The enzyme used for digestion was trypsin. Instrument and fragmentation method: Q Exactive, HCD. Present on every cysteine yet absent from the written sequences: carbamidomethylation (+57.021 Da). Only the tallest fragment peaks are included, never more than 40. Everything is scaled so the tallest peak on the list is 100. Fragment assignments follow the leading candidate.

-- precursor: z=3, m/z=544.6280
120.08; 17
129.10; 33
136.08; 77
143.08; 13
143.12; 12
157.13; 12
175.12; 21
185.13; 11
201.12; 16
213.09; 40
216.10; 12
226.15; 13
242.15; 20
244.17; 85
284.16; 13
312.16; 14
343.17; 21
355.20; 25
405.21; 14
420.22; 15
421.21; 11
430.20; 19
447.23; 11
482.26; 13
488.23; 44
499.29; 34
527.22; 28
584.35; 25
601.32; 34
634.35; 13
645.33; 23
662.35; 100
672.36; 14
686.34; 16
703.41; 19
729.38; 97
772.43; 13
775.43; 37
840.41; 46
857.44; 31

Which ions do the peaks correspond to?
y1-H2O at 129.10, imm. Y at 136.08, AI-CO internal at 157.13, AI internal at 185.13, y2-H2O at 226.15, LQ internal at 242.15, y2 at 244.17, y3-H2O at 355.20, LQY internal at 405.21, y8-H2O++ at 420.22, b4-NH3 at 482.26, y4 at 488.23, b4 at 499.29, y5 at 601.32, b5-NH3 at 645.33, b5 at 662.35, y6 at 672.36, b12-NH3++ at 686.34, y7 at 729.38, b6 at 775.43, y8-NH3 at 840.41, y8 at 857.44

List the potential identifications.
  KELQYLQGAIDEPK (prob. 0.99)